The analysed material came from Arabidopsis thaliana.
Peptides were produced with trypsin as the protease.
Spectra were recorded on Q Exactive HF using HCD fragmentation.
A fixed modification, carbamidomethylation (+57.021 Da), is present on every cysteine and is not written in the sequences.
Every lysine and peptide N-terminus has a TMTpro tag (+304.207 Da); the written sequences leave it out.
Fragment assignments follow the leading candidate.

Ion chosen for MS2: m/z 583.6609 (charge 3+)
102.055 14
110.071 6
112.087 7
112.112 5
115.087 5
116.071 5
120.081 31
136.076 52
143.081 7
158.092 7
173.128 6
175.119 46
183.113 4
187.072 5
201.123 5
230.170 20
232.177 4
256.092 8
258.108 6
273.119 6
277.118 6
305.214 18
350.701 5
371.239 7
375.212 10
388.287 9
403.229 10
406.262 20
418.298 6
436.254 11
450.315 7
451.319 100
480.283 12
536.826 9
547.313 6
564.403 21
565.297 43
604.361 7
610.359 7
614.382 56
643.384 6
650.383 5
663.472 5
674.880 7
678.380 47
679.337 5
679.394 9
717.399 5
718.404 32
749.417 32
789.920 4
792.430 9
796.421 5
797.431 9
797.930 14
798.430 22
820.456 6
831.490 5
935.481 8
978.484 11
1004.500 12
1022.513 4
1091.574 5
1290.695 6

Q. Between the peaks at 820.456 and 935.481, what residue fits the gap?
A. With a residue mass of 115.027, aspartate (D) matches the gap of 115.025.

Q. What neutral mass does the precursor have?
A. Multiplying (m/z − 1.00728) by 3 gives a neutral mass of 1747.961 Da.

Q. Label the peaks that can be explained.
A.
451.319 → y1
614.382 → y2
436.254 → b1
565.297 → b2
678.380 → b3
749.417 → b4
820.456 → b5
935.481 → b6
1022.513 → b7
1004.500 → b7-18
650.383 → a3
115.087 → AA-28 internal
143.081 → AA internal
173.128 → SL-28 internal
183.113 → SL-18 internal
187.072 → AD internal
201.123 → SL internal
258.108 → AAD internal
102.055 → imm(E)
136.076 → imm(Y)
305.214 → intact tag

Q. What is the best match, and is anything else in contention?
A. MEIAADSLYK (0.99)
Further peaks fit a co-eluting peptide: RAQLGEIFELDR (3+, m/z 584.33): y1 175.119, y3 403.229, y5 679.337, y8 978.484, y9 1091.574